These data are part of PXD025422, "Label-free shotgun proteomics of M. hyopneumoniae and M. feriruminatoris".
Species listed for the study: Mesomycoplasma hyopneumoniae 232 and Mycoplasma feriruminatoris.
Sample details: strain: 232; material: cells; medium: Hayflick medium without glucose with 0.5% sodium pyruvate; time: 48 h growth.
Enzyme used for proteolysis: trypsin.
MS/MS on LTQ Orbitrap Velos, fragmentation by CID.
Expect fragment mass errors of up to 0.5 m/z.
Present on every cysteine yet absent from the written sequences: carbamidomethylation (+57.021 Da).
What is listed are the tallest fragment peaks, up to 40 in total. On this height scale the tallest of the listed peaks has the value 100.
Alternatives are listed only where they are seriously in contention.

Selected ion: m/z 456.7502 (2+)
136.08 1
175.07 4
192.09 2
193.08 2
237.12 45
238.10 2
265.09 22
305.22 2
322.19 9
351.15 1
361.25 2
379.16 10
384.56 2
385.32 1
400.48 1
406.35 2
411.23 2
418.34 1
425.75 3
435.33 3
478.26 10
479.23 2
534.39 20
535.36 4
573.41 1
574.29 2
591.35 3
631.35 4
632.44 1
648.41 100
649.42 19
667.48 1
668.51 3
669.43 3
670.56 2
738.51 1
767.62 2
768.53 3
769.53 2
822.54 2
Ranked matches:
* TYNVIFR [almost certain, 99%]
Mods: none | Error: -0.7 ppm | Protein's organism: Mesomycoplasma hyopneumoniae | Neutral mass: 911.486 Da | Stretches of unproven order: T1-Y2
Labelled peaks: 648.41 y5, 237.12 a2, 265.09 b2, 534.39 y4, 649.42 y5 13C, 478.26 b4, 379.16 b3, 322.19 y2, 175.07 y1, 631.35 y5-NH3, 535.36 y4 13C, 591.35 b5, 435.33 y3, 479.23 b4 13C, 632.44 y5-NH3 13C